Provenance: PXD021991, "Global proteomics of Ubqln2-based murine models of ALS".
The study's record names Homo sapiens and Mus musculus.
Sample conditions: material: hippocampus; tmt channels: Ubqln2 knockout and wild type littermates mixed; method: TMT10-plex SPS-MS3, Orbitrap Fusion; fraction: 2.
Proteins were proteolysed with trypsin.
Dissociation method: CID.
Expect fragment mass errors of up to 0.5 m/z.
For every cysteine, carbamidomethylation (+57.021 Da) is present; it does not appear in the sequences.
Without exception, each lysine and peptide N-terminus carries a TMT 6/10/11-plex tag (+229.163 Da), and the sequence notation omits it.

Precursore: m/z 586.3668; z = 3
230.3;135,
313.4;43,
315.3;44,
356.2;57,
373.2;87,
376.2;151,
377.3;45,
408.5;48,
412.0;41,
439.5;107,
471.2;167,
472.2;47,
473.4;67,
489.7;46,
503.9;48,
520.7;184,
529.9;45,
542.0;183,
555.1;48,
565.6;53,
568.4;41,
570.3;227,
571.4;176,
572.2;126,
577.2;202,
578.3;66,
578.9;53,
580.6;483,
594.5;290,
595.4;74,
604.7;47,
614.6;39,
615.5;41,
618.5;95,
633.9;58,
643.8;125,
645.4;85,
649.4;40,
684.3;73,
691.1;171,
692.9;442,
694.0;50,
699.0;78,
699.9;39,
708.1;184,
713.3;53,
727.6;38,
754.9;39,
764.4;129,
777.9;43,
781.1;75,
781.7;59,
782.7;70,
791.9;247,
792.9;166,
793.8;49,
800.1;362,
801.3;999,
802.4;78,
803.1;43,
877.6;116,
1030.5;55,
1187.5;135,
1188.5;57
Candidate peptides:
  LQVPNVFKPTR: 99%
PTMs: only the fixed ones
Formula: C76[13C]8H139N19[15N]2O19
Mass error: +1.2 ppm
Matched intensity: 38%
Cleavages seen: 6 of 10
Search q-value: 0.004
Source protein: Electroneutral sodium bicarbonate exchanger 1 (Slc4a8, Q8JZR6)
Residues: 753-763
Order not fixed by the main ion series: P4-V6, F7-K8, P9-T10
Interpreted peaks: y3 at 373.2, y5 at 877.6, y5²⁺ at 439.5, y8 at 1187.5, y8²⁺ at 594.5, y9²⁺ at 643.8, y10²⁺ at 708.1, b2 at 471.2, b3 at 570.3, b8²⁺ at 692.9, b10²⁺ at 791.9, y3-NH3 at 356.2, b4-H2O at 649.4, b5-NH3 at 764.4, a1 at 315.3, precursor-H2O³⁺ at 580.6, b2+i at 472.2, y8+i at 1188.5